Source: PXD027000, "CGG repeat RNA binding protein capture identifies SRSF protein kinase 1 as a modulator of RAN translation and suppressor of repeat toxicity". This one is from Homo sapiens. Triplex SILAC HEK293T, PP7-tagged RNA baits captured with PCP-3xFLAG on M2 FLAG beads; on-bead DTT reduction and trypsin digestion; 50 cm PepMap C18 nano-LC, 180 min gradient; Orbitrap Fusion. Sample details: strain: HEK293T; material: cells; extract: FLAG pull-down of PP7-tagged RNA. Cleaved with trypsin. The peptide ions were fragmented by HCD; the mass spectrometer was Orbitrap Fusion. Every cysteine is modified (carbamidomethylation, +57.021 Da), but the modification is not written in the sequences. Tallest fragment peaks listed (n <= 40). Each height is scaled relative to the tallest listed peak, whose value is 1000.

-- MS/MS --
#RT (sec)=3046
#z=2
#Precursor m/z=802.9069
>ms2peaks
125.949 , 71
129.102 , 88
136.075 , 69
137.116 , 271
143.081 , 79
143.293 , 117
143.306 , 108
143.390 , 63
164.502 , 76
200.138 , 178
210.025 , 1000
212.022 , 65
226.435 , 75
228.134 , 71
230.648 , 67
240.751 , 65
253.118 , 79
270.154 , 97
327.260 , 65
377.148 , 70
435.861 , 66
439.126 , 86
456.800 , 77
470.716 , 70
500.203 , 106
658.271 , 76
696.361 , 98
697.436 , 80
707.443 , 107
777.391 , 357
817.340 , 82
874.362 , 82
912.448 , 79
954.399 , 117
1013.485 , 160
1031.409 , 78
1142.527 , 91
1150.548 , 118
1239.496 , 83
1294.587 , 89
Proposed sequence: NIVQHTTDSSLEEK(+4)
Chance of being right: 80%
Other candidates: another sequence or form [20%]
Assignments: y6 696.361 | y8 912.448 | y9 1013.485 | y10 1150.548 | b2 228.134 | b7-NH3 777.391 | a2 200.138